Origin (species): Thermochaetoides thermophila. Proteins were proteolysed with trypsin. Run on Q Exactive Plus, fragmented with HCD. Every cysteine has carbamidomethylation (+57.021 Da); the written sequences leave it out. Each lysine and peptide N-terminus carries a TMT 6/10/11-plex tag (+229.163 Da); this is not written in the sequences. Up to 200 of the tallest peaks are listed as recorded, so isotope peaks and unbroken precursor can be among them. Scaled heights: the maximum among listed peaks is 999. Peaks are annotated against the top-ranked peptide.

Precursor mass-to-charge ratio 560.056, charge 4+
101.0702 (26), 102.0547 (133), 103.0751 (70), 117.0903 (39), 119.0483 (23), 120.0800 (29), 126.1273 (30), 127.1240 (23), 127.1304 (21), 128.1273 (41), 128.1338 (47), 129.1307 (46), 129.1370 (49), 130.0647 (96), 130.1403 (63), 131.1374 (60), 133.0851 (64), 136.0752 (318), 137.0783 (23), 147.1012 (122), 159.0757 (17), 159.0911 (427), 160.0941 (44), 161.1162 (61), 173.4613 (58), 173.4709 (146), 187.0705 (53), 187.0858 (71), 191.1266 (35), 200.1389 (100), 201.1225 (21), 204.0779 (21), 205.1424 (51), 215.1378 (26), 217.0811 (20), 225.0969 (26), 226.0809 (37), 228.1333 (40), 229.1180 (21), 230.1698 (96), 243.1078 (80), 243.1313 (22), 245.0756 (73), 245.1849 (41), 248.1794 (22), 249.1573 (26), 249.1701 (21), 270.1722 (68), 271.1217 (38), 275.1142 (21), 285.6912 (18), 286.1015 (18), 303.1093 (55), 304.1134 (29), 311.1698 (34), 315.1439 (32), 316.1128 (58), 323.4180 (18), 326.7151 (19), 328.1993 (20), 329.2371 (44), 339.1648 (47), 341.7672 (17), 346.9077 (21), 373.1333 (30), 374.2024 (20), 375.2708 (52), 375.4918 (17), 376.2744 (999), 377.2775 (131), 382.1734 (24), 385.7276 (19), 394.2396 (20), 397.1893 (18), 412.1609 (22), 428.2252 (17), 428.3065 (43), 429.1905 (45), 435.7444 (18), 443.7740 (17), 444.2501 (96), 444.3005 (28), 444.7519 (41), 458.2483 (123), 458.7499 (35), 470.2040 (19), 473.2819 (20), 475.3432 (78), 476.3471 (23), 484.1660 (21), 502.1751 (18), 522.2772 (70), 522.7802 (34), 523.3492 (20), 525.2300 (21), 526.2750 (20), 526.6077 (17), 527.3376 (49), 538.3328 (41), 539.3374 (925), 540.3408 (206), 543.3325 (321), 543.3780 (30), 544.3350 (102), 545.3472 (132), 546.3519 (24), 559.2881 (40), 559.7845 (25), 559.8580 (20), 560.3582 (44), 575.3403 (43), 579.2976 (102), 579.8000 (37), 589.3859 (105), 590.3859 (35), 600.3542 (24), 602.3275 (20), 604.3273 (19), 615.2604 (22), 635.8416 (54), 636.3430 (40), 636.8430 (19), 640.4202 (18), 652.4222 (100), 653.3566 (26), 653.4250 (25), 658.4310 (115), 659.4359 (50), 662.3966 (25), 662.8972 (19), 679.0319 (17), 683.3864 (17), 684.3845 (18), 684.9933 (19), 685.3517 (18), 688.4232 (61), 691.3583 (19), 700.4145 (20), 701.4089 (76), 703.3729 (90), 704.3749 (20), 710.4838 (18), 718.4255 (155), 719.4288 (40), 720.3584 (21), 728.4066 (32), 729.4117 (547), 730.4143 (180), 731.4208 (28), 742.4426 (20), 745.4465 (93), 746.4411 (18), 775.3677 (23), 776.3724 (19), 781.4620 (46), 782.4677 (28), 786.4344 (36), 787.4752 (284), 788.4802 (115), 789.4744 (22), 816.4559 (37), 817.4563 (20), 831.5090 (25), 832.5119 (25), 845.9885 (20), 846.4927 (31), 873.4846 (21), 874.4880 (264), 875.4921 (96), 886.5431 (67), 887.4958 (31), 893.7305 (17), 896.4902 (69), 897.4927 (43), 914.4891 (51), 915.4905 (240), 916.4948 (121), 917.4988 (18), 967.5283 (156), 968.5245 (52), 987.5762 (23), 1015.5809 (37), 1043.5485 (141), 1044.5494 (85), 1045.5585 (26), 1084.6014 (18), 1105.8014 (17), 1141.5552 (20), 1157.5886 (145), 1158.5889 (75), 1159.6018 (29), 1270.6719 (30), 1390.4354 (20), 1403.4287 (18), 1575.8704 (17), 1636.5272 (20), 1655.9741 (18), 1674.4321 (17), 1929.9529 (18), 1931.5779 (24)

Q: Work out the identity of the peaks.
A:
immonium Q: 101.0702
immonium E: 102.0547
reporter ion: 126.1273
reporter ion: 127.1240
reporter ion: 127.1304
reporter ion: 128.1273
reporter ion: 128.1338
reporter ion: 129.1307
reporter ion: 129.1370
reporter ion: 130.1403
reporter ion: 131.1374
immonium Y: 136.0752
immonium Y+i: 137.0783
internal-AD-CO: 159.0757
immonium W: 159.0911
immonium W+i: 160.0941
internal-AD: 187.0705
internal-NI-CO: 200.1389
internal-EL-CO: 215.1378
internal-DE-CO: 217.0811
internal-NI: 228.1333
whole tag: 230.1698
internal-QN: 243.1078
internal-EL: 243.1313
internal-DE: 245.0756
y2^2: 270.1722
internal-WQ: 315.1439
internal-ADE: 316.1128
y3^2: 326.7151
b1: 329.2371
y1: 376.2744
y1+i: 377.2775
b2: 428.3065
internal-WQN: 429.1905
y2: 539.3374
y2+i: 540.3408
b3: 543.3325
b3+i: 544.3350
y3: 652.4222
y3+i: 653.4250
b4: 729.4117
b4+i: 730.4143
b4+2i: 731.4208
y4: 781.4620
y4+i: 782.4677
a5: 887.4958
y5: 896.4902
y5+i: 897.4927
b5: 915.4905
b5+i: 916.4948
b5+2i: 917.4988
y6: 967.5283
y6+i: 968.5245
b6: 1043.5485
b6+i: 1044.5494
b6+2i: 1045.5585
b7: 1157.5886
b7+i: 1158.5889
b7+2i: 1159.6018
b8: 1270.6719

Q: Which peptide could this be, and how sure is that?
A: VVDWWQNIADELYK [high, 99%]